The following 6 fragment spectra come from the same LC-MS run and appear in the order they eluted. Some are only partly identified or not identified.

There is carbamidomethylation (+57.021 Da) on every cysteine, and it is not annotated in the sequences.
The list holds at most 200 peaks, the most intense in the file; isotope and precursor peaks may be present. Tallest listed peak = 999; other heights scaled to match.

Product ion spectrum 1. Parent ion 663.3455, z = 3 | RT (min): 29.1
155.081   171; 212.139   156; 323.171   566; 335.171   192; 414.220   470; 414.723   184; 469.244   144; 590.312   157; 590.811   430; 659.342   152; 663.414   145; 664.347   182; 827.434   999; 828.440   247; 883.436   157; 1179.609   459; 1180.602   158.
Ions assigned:
mz,ion
659.342,y6
827.434,y8
414.220,y8^2+
1179.609,y12
590.312,y12^2+
469.244,b5-H2O
155.081,int(PG)
323.171,int(PPQ)
414.723,y8^2+ isotope
828.440,y8 isotope
Best candidate: QLASSPPQPGPTPALEQGGR, 0.60; alternatively none of these, 0.40

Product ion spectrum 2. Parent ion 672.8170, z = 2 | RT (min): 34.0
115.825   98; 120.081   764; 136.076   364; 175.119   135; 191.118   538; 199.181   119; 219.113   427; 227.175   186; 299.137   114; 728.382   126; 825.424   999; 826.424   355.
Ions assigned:
mz,ion
175.119,y1
728.382,y6
825.424,y7
219.113,b2
191.118,a2
120.081,immonium F
136.076,immonium Y
826.424,y7 isotope
Best candidate: FAGEDPGFVYSR, 0.90
Mods: none
Formula: C62H85N15O19
Calculated mass: 1343.6146 Da
Mass error: +3.6 ppm
Intensity explained: 88%
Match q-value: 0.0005
From protein: O-succinylhomoserine sulfhydrylase (metZ, A0A0H3C9I9)

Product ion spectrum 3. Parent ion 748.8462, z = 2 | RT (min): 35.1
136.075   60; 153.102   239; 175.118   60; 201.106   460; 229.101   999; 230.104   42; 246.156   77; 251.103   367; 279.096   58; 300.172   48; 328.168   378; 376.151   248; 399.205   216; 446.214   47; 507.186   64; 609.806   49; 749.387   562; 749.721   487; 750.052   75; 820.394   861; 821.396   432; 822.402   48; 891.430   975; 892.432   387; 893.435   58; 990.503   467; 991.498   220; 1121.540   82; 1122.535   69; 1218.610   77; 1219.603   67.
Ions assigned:
mz,ion
175.118,y1
246.156,y2
820.394,y7
891.430,y8
446.214,y8^2+
990.503,y9
1121.540,y10
1218.610,y11
609.806,y11^2+
279.096,b2
376.151,b3
507.186,b4
251.103,a2
201.106,int(PM-CO)
229.101,int(PM)
328.168,int(PMV)
399.205,int(PMVA)
136.075,immonium Y
230.104,int(PM) isotope
821.396,y7 isotope
822.402,y7 2nd isotope
892.432,y8 isotope
893.435,y8 2nd isotope
991.498,y9 isotope
1122.535,y10 isotope
1219.603,y11 isotope
Best candidate: DYPMVAPNYAEAR, 0.99
Mods: none
Formula: C66H97N17O21S
Calculated mass: 1495.6766 Da
Mass error: +0.9 ppm
Intensity explained: 83%
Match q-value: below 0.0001
From protein: ROS/MUCR transcriptional regulator MucR2 (mucR2, A0A0H3C684)

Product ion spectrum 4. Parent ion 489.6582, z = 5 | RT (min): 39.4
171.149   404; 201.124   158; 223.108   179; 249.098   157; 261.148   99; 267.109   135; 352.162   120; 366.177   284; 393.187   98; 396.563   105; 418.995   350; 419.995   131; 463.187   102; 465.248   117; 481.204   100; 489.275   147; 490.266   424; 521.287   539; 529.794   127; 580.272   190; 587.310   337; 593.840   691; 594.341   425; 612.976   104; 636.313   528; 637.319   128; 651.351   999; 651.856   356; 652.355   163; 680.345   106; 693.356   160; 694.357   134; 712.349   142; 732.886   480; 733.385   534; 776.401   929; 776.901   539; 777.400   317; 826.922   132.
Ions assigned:
mz,ion
521.287,y4
261.148,y4^2+
636.313,y5
593.840,y10^2+
651.351,y11^2+
732.886,y12^2+
776.401,y13^2+
826.922,y14^2+
465.248,b4
171.149,a2
249.098,int(EH-H2O)
267.109,int(EH)
352.162,int(HVD)
366.177,int(VEH)
481.204,int(EHVD)
594.341,y10^2+ isotope
637.319,y5 isotope
651.856,y11^2+ isotope
652.355,y11^2+ 2nd isotope
733.385,y12^2+ isotope
776.901,y13^2+ isotope
777.400,y13^2+ 2nd isotope
Best candidate: VVEHVDITSYDARPIIDSMRK, 0.90
Mods: none
Formula: C106H174N30O34S
Calculated mass: 2443.2529 Da
Mass error: +0.7 ppm
Intensity explained: 73%
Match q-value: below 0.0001
From protein: Deoxyhypusine synthase-like protein (CC_0359, Q9AB72)

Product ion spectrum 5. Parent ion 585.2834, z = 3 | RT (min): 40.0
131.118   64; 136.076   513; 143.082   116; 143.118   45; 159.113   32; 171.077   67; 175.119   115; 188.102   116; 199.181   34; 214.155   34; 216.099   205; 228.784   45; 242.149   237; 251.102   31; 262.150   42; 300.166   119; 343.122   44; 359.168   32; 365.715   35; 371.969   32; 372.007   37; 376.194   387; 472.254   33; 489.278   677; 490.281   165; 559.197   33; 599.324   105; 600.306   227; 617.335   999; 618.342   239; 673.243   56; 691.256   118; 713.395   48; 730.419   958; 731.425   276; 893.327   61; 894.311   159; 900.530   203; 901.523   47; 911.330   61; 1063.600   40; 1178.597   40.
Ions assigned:
mz,ion
175.119,y1
262.150,y2
376.194,y3
489.278,y4
617.335,y5
730.419,y6
365.715,y6^2+
900.530,y8
1063.600,y9
1178.597,y10
216.099,b2
691.256,b7
911.330,b9
359.168,y3-NH3
472.254,y4-NH3
599.324,y5-H2O
600.306,y5-NH3
300.166,y5-H2O^2+
713.395,y6-NH3
559.197,b6-NH3
673.243,b7-H2O
893.327,b9-H2O
894.311,b9-NH3
188.102,a2
214.155,int(LQ-CO)
242.149,int(LQ)
136.076,immonium Y
490.281,y4 isotope
618.342,y5 isotope
731.425,y6 isotope
Best candidate: NTDGSTDYGILQINSR, 0.99
Mods: none
Formula: C72H116N22O29
Calculated mass: 1752.8279 Da
Mass error: +0.3 ppm
Intensity explained: 91%
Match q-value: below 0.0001
From protein: Lysozyme C (LYZ, P00698)

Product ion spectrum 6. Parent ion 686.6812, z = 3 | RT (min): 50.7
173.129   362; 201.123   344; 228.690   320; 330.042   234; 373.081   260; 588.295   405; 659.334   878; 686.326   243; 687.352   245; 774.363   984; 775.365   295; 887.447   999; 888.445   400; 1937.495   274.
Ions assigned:
mz,ion
588.295,y6
659.334,y7
774.363,y8
887.447,y9
201.123,b2
173.129,a2
775.365,y8 isotope
888.445,y9 isotope
Best candidate: SLSEVQADDLILDAGPESAK, 0.90
Mods: none
Formula: C87H144N22O35
Calculated mass: 2057.0164 Da
Mass error: +2.6 ppm
Intensity explained: 75%
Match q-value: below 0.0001
From protein: Phosphoglycerate kinase (pgk, B8H4J9)

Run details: Source organism: Caulobacter vibrioides. Digestion: trypsin. Instrument: Q Exactive Plus; fragmentation: HCD.